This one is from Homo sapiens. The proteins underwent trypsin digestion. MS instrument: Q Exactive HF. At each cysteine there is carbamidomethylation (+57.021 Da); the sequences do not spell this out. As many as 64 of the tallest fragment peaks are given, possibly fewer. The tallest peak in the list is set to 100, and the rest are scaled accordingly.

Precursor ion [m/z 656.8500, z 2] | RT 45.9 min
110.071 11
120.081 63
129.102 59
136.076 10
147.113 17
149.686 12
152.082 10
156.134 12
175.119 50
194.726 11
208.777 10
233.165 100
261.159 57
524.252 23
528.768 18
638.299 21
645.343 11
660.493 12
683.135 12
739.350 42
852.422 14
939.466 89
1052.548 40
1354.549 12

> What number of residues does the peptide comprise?
Length: 11 residues.

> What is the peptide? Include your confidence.
FLISLTNPHDR - 90%

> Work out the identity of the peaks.
110.071 is imm(H), 120.081 is imm(F), 175.119 is y1, 233.165 is a2, 261.159 is b2, 524.252 is y4, 638.299 is y5, 739.350 is y6, 852.422 is y7, 939.466 is y8, 1052.548 is y9

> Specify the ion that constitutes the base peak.
Peak at m/z 233.165, assigned a2: the first 2 residues (FL), charge 1+, minus CO.

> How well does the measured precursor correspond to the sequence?
m/z calculated: 656.8540. Resulting error: -6.2 ppm.